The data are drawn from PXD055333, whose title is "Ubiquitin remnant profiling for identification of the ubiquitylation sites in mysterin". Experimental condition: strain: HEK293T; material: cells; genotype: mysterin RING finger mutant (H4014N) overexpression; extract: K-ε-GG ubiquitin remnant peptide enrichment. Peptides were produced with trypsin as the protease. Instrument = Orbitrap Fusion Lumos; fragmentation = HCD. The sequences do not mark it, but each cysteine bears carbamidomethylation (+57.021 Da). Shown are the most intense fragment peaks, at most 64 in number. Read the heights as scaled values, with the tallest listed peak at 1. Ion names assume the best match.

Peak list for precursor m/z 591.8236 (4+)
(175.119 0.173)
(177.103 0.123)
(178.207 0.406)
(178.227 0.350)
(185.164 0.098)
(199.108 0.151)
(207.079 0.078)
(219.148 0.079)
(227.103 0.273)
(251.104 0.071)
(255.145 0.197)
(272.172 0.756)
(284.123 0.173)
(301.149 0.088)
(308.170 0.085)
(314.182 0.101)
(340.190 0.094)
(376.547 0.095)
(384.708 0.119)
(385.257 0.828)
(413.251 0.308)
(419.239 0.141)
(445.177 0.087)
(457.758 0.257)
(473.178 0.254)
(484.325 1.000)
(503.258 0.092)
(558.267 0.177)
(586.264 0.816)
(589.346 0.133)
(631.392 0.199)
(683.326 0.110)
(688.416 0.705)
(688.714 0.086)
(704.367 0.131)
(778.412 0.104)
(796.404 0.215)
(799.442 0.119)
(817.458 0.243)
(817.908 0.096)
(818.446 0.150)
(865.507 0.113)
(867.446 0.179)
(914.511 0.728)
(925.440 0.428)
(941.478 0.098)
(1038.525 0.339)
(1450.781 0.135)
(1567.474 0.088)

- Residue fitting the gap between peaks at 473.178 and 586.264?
  That is a gap of 113.086, so it matches leucine or isoleucine (L/I) (residue mass 113.084).

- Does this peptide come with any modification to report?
  Yes. Modification list: a diglycine remnant of ubiquitin on K10.

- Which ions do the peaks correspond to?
  y1 175.119
y2 272.172
y3 385.257
y4 484.325
y5 631.392
y6 688.416
y7 817.458
y8 914.511
y8 2+ 457.758
b4 473.178
b5 586.264
b6 683.326
b7 796.404
b8 925.440
b9 1038.525
b12 1450.781
b15 2+ 867.446
y2-NH3 255.145
y7-H2O 799.442
a2 251.104
a5 558.267
int(PE-CO) 199.108
int(PE) 227.103
int(PEG) 284.123
int(GHL) 308.170
int(K[+114.0429]A) 314.182
int(PIE) 340.190
int(K[+114.0429]AV) 413.251

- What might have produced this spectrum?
  YDGHLPIEIK[+114.0429]AVPEGFVIPR (near certain)

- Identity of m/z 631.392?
  The peak at m/z 631.392 comes from y5, that is, the last 5 residues (FVIPR), charge 1+.